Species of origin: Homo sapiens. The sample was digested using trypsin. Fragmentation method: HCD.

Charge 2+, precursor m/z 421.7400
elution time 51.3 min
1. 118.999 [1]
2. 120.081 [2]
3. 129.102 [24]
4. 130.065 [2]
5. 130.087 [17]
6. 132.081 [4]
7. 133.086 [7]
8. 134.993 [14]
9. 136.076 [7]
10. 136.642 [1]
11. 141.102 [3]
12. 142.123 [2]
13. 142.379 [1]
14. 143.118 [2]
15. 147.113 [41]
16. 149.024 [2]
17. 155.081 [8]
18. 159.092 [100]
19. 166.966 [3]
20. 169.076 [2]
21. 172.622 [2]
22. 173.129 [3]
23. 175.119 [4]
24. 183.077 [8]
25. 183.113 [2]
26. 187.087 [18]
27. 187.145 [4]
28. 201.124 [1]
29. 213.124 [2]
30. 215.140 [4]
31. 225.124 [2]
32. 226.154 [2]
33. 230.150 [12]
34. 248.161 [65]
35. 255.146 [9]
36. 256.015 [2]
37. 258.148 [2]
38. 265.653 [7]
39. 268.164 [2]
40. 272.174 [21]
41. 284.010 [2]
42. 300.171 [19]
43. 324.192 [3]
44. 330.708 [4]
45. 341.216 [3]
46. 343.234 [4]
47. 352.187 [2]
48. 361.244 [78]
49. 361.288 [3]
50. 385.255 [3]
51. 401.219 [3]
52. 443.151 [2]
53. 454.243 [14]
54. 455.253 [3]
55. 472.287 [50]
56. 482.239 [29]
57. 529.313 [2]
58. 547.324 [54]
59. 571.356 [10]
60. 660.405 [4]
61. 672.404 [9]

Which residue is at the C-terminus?
Lysine (K)

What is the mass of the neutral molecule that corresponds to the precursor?
841.465 Da, where the mass equals 2 times (m/z − 1.00728).

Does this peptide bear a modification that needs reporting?
Yes; cyclisation to pyroglutamate on the N-terminus.

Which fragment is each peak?
m/z 147.113: y1 +K
m/z 248.161: y2 +T
m/z 361.244: y3 +L
m/z 547.324: y4 +W
m/z 660.405: y5 +L
m/z 330.708: y5++
m/z 183.077: b2 +(pyro)-QA
m/z 482.239: b4 +LW
m/z 129.102: y1-H2O
m/z 130.087: y1-NH3
m/z 230.150: y2-H2O
m/z 343.234: y3-H2O
m/z 529.313: y4-H2O
m/z 265.653: y4-NH3++
m/z 155.081: a2
m/z 268.164: a3
m/z 454.243: a4
m/z 187.145: internal LT-CO
m/z 215.140: internal LT
m/z 272.174: internal LW-CO
m/z 300.171: internal LW
m/z 401.219: internal WLT
m/z 159.092: W immonium

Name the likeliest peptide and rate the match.
(pyro)-QALWLTK (confidence 95%)

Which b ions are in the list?
b2 and b4.

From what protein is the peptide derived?
Large ribosomal subunit protein mL37 (MRPL37, Q9BZE1), residues 119 to 125.

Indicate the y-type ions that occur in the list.
y1, y2, y3, y4 and y5.

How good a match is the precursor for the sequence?
Computed m/z 421.7422, giving -5.1 ppm error.